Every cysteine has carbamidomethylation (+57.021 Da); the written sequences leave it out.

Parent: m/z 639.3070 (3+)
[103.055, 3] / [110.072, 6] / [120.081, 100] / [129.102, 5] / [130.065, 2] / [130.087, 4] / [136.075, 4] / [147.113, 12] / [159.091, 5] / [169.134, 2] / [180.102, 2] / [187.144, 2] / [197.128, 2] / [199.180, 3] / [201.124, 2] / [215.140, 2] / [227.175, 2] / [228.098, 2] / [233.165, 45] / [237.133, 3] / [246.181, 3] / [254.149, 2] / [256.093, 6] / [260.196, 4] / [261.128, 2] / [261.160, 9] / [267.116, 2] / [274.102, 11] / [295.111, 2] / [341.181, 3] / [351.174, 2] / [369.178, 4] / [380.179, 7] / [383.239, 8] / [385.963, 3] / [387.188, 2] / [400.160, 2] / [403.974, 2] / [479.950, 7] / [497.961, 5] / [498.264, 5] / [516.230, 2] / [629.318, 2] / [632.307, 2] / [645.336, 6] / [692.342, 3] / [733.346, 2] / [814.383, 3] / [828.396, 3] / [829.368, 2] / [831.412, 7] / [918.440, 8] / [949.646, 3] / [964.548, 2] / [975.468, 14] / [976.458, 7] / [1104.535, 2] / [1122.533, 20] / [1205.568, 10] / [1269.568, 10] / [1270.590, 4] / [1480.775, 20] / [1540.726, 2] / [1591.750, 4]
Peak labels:
147.113: y1
246.181: y2
383.239: y3
498.264: y4
645.336: y5
831.412: y6
918.440: y7
975.468: y8
1122.533: y9
1269.568: y10
1540.726: y13
261.160: b2
129.102: y1-H2O
130.087: y1-NH3
814.383: y6-NH3
1104.535: y9-H2O
1205.568: y10-CH4SO
733.346: y12-H2O++
1591.750: y14-CH4SO
233.165: a2
187.144: internal-TI-CO
197.128: internal-TI-H2O
215.140: internal-TI
237.133: internal-HV
256.093: internal-DGT-H2O
261.128: internal-IM(ox)
267.116: internal-M(ox)F-CO
274.102: internal-DGT
295.111: internal-M(ox)F
387.188: internal-LDGT
400.160: internal-FDH
110.072: immonium H
120.081: immonium F
159.091: immonium W
Putative peptide: FLDGTIM(ox)FGSWFDHVK - 99%
Precursor mass error: +0.9 ppm
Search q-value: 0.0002
Protein's organism: Danio rerio

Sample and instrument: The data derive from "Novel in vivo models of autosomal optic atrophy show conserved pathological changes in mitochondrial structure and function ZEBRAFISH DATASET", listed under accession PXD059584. The sample originates from Danio rerio. The sample: material: larval heads. The protease here was trypsin. Source instrument: Q Exactive. Fragment m/z values are singly charged equivalents where a charge could be assigned, and as recorded otherwise.